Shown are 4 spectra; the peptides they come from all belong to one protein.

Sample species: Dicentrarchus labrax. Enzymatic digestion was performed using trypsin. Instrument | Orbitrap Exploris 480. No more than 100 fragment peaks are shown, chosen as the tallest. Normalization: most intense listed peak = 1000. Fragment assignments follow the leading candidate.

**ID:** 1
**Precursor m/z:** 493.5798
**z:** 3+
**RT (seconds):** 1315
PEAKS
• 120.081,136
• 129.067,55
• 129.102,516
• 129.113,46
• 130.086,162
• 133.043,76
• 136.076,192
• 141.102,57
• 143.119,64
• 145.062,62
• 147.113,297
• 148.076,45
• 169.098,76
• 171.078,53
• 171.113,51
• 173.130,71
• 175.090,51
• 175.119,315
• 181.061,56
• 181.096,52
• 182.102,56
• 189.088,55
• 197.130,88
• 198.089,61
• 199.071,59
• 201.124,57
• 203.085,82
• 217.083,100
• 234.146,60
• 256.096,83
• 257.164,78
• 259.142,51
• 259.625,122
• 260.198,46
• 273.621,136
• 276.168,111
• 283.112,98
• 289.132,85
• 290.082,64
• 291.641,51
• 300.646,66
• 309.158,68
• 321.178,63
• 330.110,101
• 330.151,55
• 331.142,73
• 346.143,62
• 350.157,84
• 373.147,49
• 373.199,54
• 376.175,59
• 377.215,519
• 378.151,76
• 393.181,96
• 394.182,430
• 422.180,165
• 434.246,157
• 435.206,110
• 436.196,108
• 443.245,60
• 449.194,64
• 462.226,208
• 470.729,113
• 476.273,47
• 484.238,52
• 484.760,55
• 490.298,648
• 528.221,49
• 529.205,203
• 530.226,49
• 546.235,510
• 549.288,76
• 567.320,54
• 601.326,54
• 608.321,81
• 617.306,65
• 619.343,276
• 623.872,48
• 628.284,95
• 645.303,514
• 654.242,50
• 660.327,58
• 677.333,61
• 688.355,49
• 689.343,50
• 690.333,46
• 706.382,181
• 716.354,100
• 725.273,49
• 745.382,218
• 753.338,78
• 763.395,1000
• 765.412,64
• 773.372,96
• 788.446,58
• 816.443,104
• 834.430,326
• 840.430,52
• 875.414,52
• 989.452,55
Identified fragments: 129.067 int(AG), 129.113 imm R, 133.043 imm C(cam), 143.119 int(VA-CO), 145.062 int(GS), 171.113 int(VA), 175.119 y1, 189.088 int(SE-CO), 199.071 int(SE-H2O), 217.083 int(SE), 259.142 y2-NH3, 273.621 b4^2, 276.168 y2, 289.132 b2, 290.082 int(C[+57.0215]E), 350.157 b6-NH3^2, 373.199 y7-H2O^2, 377.215 y3, 422.180 b8-NH3^2, 490.298 y4, 528.221 b4-H2O, 529.205 b4-NH3, 546.235 b4, 601.326 y5-H2O, 617.306 a5, 619.343 y5, 628.284 b5-NH3, 645.303 b5, 688.355 y6-H2O, 689.343 y6-NH3, 706.382 y6, 716.354 b6, 745.382 y7-H2O, 763.395 y7, 773.372 b7, 834.430 y8, 989.452 b9
Peptide call: KC[+57.0215]EQVAGSELTTR
Confidence in the match: 0.99

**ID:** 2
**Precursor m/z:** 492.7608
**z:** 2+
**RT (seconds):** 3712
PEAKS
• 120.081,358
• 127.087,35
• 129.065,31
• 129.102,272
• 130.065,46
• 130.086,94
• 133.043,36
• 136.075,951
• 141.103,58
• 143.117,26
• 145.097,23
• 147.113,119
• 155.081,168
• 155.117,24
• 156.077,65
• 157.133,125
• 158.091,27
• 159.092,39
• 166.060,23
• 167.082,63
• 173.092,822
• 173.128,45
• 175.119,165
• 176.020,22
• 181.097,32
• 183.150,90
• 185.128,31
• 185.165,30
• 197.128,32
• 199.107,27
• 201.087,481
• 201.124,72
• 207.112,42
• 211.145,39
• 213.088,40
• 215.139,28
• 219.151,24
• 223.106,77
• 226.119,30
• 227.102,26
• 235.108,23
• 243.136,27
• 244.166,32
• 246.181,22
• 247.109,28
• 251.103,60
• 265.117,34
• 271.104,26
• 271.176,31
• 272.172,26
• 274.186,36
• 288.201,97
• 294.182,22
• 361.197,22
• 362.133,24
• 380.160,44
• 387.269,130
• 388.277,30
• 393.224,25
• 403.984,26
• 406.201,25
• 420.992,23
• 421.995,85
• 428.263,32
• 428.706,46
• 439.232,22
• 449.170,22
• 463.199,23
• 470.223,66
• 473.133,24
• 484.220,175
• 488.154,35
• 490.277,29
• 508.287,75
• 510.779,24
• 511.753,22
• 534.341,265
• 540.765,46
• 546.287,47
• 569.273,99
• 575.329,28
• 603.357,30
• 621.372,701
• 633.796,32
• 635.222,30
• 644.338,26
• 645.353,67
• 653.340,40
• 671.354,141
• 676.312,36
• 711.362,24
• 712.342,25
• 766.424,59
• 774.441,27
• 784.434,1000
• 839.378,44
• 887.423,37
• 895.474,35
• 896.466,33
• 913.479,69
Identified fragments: 120.081 imm F, 136.075 imm Y, 173.092 a2, 201.087 b2, 207.112 int(SF-CO), 223.106 int(YS-CO), 235.108 int(SF), 251.103 int(YS), 271.176 y2-NH3, 288.201 y2, 387.269 y3, 490.277 int(SFVR), 534.341 y4, 603.357 y5-H2O, 621.372 y5, 766.424 y6-H2O, 784.434 y6, 895.474 y7-H2O, 913.479 y7
Peptide call: AEYSFVRL
Confidence in the match: 0.99

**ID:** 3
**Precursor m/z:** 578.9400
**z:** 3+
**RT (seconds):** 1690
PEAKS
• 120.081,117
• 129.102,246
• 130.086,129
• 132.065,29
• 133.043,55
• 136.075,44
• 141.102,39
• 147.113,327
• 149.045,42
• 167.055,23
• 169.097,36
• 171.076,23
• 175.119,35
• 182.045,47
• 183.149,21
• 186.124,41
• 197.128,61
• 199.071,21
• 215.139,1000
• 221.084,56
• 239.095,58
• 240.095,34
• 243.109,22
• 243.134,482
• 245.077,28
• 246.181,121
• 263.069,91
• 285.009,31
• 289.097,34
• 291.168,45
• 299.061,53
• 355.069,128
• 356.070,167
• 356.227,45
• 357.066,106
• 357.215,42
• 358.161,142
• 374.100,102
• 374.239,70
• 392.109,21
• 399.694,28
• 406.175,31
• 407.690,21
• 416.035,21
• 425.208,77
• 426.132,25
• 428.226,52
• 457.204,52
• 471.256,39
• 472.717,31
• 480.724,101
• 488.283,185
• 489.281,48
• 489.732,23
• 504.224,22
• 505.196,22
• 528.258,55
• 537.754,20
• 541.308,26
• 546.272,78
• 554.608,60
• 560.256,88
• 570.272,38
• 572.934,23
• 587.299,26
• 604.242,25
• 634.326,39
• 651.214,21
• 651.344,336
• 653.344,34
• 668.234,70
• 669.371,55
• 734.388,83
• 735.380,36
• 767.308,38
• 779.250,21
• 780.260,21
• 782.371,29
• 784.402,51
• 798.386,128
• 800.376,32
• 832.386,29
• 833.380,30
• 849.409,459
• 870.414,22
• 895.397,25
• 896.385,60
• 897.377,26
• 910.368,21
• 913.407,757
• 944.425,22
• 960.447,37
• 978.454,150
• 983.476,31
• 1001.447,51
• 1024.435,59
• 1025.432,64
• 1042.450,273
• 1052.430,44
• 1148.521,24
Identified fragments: 120.081 imm F, 129.102 y1-H2O, 130.086 y1-NH3, 133.043 imm C(cam), 147.113 y1, 169.097 b2-NH3, 186.124 b2, 291.168 y3, 428.226 y4, 472.717 y9^2, 541.308 y5, 570.272 b5-NH3, 572.934 prec-H2O^3, 587.299 b5, 669.371 y7, 784.402 y8, 944.425 y9, 1001.447 y10, 1148.521 y11
Peptide call: GKC[+57.0215]QLFGC[+57.0215]DGALHSGK
Confidence in the match: 0.99
Further peaks fit a co-eluting peptide: LEDM[+15.9949]YNQVK (2+, m/z 578.27): 243.134 b2, 246.181 y2, 358.161 b3, 374.239 y3, 488.283 y4, 505.196 b4, 651.344 y5, 798.386 y6, 910.368 b7, 913.407 y7, 1042.450 y8

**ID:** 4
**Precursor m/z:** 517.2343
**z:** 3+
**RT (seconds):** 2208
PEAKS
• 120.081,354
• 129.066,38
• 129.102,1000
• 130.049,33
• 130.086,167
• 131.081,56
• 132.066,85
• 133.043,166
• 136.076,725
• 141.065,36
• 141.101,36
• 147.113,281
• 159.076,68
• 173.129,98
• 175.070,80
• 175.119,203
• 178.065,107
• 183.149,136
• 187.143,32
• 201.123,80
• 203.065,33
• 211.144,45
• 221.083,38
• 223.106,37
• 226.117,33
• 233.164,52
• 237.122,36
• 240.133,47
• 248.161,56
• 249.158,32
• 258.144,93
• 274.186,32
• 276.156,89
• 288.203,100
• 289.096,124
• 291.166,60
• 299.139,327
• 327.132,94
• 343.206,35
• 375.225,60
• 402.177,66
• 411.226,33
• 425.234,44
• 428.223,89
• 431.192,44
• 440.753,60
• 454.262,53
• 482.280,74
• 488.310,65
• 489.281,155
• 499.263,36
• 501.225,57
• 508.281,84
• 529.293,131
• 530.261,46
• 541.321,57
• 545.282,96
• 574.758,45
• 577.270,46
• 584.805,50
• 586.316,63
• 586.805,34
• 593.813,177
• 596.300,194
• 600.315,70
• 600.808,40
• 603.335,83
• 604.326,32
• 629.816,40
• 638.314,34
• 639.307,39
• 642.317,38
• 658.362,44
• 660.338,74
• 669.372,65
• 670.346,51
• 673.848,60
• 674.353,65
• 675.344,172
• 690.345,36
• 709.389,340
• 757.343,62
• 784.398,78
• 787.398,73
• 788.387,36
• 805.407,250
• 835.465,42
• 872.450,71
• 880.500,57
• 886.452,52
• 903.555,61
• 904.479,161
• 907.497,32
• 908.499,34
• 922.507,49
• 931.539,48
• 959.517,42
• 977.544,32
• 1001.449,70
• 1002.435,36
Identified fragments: 120.081 imm F, 129.102 y1-H2O, 130.086 y1-NH3, 133.043 a1, 147.113 y1, 289.096 b2, 291.166 y3, 402.177 b3, 428.223 y4, 501.225 y10^2, 574.758 y11^2, 669.372 y7, 784.398 y8, 1001.449 y10
Peptide call: C[+57.0215]QLFGC[+57.0215]DGALHSGK
Confidence in the match: 0.99

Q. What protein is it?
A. A disintegrin and metalloproteinase with thrombospondin motifs 13 (adamts13, A0A8C4IU10).

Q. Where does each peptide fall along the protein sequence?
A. GKCQLFGCDGALHSGK (503-518), CQLFGCDGALHSGK (505-518), KCEQVAGSELTTR (1219-1231), AEYSFVRL (1367-1374).

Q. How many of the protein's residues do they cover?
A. They cover 37 of 1374 residues (3%).